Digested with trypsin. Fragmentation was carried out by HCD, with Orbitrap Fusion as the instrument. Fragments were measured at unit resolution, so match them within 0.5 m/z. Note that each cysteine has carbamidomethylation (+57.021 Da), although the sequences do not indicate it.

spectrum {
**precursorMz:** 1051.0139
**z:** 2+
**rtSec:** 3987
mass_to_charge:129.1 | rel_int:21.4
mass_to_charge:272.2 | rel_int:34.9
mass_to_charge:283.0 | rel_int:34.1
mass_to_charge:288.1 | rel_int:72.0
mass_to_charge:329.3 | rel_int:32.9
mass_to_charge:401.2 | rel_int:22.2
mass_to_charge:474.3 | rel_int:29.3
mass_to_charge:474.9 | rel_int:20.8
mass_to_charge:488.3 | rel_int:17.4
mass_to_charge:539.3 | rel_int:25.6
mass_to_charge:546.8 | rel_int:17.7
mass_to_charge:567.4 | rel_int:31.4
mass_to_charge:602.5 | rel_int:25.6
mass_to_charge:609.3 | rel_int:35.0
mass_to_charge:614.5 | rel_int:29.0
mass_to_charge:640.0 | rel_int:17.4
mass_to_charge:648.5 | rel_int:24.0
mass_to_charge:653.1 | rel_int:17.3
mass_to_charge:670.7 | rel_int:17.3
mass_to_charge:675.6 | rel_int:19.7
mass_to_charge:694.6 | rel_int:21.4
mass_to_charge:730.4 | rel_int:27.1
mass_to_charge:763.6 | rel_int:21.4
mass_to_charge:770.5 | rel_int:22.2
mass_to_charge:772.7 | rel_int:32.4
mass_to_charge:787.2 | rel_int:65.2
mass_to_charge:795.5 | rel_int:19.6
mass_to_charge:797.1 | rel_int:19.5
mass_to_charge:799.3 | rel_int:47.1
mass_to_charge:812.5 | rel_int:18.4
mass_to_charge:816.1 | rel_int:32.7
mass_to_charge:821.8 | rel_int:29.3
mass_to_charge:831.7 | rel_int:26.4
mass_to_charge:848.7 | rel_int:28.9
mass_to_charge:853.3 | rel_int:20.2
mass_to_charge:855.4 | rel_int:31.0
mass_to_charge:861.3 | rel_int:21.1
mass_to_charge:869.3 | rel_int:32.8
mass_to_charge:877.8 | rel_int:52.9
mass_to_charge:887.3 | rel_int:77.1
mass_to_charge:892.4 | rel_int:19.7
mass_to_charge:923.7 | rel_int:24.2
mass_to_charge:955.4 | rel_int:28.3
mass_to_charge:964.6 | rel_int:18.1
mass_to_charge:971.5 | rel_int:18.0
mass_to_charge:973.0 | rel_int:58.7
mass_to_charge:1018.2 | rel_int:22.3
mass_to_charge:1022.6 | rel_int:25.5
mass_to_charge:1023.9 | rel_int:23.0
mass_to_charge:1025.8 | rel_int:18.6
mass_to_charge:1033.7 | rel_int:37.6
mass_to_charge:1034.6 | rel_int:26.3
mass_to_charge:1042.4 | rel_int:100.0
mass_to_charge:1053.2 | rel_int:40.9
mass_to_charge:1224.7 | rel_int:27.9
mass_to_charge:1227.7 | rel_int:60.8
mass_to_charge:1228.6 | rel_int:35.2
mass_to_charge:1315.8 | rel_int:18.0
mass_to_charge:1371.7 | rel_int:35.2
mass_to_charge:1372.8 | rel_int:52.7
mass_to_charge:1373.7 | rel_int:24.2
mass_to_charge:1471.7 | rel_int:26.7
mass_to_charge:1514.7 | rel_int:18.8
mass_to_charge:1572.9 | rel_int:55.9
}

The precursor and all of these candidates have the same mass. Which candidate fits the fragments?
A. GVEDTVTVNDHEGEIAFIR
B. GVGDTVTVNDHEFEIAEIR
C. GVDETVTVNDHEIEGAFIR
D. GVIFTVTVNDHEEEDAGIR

Option B, GVGDTVTVNDHEFEIAEIR. A count of matched b and y ions gives 5 for A, 14 for B, 6 for C and 3 for D.

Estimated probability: 99%
Annotation: a2 (129.1), y2 (288.1), b4 (329.3), y4 (488.3), y6 (730.4), y13(2+) (787.2), y15(2+) (887.3), y17(2+) (973.0), y18(2+) (1022.6), precursor-H2O(2+) (1042.4), b12 (1224.7), b13 (1371.7), y11 (1372.8), y11 isotope (1373.7), y12 (1471.7), y13 (1572.9)